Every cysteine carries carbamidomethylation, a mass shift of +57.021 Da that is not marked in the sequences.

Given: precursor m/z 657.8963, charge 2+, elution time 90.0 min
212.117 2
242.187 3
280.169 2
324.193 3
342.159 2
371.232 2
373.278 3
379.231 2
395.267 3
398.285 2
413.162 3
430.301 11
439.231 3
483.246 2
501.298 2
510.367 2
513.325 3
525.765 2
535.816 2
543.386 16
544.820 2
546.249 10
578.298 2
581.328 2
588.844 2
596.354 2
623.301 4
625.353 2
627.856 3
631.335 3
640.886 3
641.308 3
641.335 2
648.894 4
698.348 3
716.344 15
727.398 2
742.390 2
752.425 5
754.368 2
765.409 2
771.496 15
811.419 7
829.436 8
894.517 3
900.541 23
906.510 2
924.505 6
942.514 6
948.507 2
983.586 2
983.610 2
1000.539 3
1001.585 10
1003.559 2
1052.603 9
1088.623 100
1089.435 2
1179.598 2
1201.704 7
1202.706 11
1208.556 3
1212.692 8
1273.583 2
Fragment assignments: 373.278 [y3+], 430.301 [y4+], 543.386 [y5+], 771.496 [y7+], 900.541 [y8+], 1001.585 [y9+], 501.298 [y9++], 1088.623 [y10+], 544.820 [y10++], 1201.704 [y11+], 942.514 [b9+], 242.187 [y2-H2O+], 983.586 [y9-H2O+], 535.816 [y10-H2O++], 641.308 [b6-H2O+], 924.505 [b9-H2O+], 648.894 [precursor-H2O++]
Proposed sequence: LISTEDILGLLK (50%) / LISTEDILGLIK (50%)
Leucine and isoleucine cannot be told apart here.

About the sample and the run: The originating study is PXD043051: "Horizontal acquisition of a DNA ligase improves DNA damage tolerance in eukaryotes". Sample: Adineta vaga. The sample: material: whole animal soluble protein extract. The proteins were cleaved with trypsin. Analysis was carried out on timsTOF Pro.